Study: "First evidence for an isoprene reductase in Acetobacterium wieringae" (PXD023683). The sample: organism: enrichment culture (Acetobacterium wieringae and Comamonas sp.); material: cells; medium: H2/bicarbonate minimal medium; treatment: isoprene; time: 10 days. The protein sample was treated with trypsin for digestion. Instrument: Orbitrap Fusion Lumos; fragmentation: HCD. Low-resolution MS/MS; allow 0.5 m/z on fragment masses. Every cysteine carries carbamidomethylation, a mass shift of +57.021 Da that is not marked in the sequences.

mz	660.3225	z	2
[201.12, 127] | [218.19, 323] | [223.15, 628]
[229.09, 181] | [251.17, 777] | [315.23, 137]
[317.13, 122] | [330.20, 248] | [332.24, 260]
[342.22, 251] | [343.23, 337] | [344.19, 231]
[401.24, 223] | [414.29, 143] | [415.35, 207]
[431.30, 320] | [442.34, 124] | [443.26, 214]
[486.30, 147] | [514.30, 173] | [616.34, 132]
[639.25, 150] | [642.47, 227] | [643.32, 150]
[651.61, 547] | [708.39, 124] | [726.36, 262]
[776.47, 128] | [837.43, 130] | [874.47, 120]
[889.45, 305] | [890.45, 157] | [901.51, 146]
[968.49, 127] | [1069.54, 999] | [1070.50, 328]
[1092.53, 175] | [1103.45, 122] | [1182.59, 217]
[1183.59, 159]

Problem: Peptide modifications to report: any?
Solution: Negative.

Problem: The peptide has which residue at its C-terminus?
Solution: Lysine (K).

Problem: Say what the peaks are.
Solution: 218.19 -> y2 +AK | 332.24 -> y3 +N | 431.30 -> y4 +V | 837.43 -> y7 +ENY | 968.49 -> y8 +M | 1069.54 -> y9 +T | 1182.59 -> y10 +L | 251.17 -> b2 +HL | 726.36 -> b6 | 889.45 -> b7 +Y | 201.12 -> y2-17 | 315.23 -> y3-17 | 414.29 -> y4-17 | 223.15 -> a2 | 708.39 -> y6 or b6-18 | 651.61 -> precursor-18(2+) | 890.45 -> b7 iso1 | 1070.50 -> y9 iso1 | 1183.59 -> y10 iso1

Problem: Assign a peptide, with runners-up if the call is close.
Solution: HLTMENYVNAK
Assignment confidence: very strong, 99%

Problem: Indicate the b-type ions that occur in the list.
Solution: b2, b6 and b7.

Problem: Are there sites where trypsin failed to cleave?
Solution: Missed sites: 0.

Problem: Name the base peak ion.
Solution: The peak at m/z 1069.54 is the ion y9, which here means the last 9 residues (TMENYVNAK), charge 1+.

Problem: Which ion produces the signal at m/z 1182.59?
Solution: Peak at m/z 1182.59, assigned y10: the last 10 residues (LTMENYVNAK), charge 1+.